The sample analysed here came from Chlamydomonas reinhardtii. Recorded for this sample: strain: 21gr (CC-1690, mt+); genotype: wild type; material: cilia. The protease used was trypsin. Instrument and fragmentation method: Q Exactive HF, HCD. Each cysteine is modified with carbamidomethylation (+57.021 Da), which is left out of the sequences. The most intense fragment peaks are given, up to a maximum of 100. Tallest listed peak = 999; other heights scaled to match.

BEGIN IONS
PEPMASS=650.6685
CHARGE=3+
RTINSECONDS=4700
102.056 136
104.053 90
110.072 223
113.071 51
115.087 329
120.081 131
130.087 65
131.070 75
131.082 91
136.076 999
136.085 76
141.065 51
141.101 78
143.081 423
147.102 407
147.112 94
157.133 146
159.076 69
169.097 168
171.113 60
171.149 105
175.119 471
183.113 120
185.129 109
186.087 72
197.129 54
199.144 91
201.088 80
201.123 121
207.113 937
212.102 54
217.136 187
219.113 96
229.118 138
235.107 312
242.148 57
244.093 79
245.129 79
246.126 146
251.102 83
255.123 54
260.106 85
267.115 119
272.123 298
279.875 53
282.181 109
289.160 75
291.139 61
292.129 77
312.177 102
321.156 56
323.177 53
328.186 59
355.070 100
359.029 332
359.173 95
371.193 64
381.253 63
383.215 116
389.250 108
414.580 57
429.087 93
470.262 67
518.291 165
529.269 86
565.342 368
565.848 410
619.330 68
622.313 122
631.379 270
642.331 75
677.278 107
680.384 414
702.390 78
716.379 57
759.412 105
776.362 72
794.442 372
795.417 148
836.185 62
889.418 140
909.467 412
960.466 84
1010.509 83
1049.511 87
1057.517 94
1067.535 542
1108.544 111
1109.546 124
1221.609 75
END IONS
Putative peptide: AAEVVVCLGQQDPTVAHR, probability 99%
Modified residues: only the fixed ones
Elemental formula: C82H136N26O27S
Theoretical neutral mass: 1948.9789 Da
Precursor mass error: +2.4 ppm
Explained intensity: 22%
Bonds covered: 10 of 17
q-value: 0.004
Protein match: Calpain catalytic domain-containing protein (CHLRE_10g448850v5, A0A2K3DB06)
Species: Chlamydomonas reinhardtii
Neutral mass: 1948.984 Da
Fragment matches:
imm E 102.056
imm H 110.072
a2 115.087
b2 143.081
y1 175.119
b3 272.123
y2 312.177
EVV internal 328.186
VVC internal 359.173
b4 371.193
y3 383.215
b5 470.262
y6 680.384
y7 795.417
y10 1108.544
y10 M+1 1109.546